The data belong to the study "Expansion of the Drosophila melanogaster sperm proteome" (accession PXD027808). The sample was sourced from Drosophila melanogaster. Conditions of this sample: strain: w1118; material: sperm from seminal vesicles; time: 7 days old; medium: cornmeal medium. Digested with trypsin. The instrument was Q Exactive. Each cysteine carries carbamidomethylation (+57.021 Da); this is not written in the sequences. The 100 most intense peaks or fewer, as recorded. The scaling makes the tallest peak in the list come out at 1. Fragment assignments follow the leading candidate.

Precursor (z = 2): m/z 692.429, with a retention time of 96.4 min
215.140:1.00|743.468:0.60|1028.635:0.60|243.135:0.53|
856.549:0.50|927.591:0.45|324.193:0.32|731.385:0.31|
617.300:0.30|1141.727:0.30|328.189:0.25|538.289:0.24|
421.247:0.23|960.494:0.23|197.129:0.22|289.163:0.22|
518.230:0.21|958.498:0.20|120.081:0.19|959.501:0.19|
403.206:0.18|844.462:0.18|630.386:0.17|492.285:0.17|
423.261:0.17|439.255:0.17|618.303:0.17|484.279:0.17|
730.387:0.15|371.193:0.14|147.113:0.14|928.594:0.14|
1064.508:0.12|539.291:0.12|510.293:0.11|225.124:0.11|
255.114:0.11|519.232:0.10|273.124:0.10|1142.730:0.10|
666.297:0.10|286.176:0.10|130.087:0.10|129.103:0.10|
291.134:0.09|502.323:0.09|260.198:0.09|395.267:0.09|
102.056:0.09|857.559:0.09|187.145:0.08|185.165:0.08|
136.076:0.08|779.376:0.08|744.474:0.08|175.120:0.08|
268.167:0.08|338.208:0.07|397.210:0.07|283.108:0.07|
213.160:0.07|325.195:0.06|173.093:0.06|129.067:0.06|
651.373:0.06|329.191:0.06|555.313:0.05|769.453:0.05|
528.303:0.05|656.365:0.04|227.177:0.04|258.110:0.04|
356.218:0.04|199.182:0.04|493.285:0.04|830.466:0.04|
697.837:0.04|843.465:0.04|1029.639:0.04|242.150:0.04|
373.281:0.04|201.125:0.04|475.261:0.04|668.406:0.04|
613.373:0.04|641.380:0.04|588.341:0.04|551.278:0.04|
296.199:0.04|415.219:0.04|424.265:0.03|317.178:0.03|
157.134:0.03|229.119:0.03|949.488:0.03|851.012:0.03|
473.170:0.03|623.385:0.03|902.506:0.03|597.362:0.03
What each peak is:
- 102.056: a1
- 129.103: y1-H2O
- 130.087: y1-NH3
- 147.113: y1
- 173.093: int. TA
- 199.182: int. IL-CO
- 215.140: a2
- 225.124: b2-H2O
- 227.177: int. IL
- 242.150: int. IQ
- 243.135: b2
- 258.110: int. QE
- 260.198: y2
- 268.167: int. LTA-H2O
- 286.176: int. LTA
- 338.208: b3-H2O
- 356.218: b3
- 371.193: int. IQE
- 373.281: y3
- 439.255: b4-H2O
- 484.279: int. IIQE
- 502.323: y4
- 510.293: b5-H2O
- 528.303: b5
- 623.385: b6-H2O
- 630.386: y5
- 641.380: b6
- 743.468: y6
- 744.474: y6 isotope
- 856.549: y7
- 857.559: y7 isotope
- 927.591: y8
- 928.594: y8 isotope
- 1028.635: y9
- 1029.639: y9 isotope
- 1141.727: y10
- 1142.730: y10 isotope
Putative peptide: EILTAIIQEIIK [99%]
PTMs: none; Chemical formula: C64H114N14O19; Theoretical neutral mass: 1382.8385 Da; Backbone bonds with an ion: 10 of 11; Protein: GH13213p (Rsph3, Q9VRY7); Protein positions: 590-601; Measured neutral mass: 1382.843 Da